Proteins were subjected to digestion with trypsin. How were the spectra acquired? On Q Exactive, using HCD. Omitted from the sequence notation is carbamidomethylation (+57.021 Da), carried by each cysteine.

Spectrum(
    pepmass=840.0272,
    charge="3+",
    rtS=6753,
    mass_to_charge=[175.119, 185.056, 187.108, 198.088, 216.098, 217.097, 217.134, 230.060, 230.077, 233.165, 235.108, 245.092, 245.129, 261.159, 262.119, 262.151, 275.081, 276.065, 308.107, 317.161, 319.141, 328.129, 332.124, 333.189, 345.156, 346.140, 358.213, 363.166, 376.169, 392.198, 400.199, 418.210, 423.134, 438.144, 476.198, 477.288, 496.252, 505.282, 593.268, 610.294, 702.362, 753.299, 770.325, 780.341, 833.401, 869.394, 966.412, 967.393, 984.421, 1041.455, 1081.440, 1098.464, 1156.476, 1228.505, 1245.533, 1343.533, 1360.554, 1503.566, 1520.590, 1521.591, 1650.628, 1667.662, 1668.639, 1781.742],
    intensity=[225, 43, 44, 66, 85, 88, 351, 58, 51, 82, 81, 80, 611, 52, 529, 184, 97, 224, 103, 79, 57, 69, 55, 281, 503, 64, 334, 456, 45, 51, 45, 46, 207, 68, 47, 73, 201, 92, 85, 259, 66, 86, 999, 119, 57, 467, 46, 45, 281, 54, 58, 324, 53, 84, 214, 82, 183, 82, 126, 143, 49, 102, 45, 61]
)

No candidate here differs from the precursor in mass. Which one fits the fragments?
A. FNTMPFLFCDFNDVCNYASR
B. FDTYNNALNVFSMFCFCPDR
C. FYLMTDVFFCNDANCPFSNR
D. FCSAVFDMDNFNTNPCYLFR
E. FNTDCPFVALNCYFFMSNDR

(A)

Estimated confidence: 99%
Fragment assignments:
- 175.12: y1
- 198.09: NT-H2O internal
- 216.10: NT internal
- 217.13: PF-CO internal
- 230.08: ND internal
- 233.17: FL-CO internal
- 235.11: YA internal
- 245.09: b2-NH3
- 245.13: PF internal
- 261.16: FL internal
- 262.12: b2
- 262.15: y2
- 275.08: CN internal
- 276.07: CD internal
- 308.11: FC internal
- 333.19: y3
- 345.16: b3-H2O
- 346.14: b3-NH3
- 358.21: PFL internal
- 363.17: b3
- 376.17: MPF internal
- 423.13: FCD internal
- 438.14: CNY internal
- 476.20: b4-H2O
- 496.25: y4
- 505.28: PFLF internal
- 593.27: y5-NH3
- 610.29: y5
- 753.30: y6-NH3
- 770.33: y6
- 780.34: PFLFCD internal
- 833.40: b7-H2O
- 869.39: y7
- 966.41: y8-H2O
- 967.39: y8-NH3
- 984.42: y8
- 1081.44: y9-NH3
- 1098.46: y9
- 1228.51: y10-NH3
- 1245.53: y10
- 1343.53: y11-NH3
- 1360.55: y11
- 1503.57: y12-NH3
- 1520.59: y12
- 1521.59: y12 isotope
- 1650.63: y13-NH3
- 1667.66: y13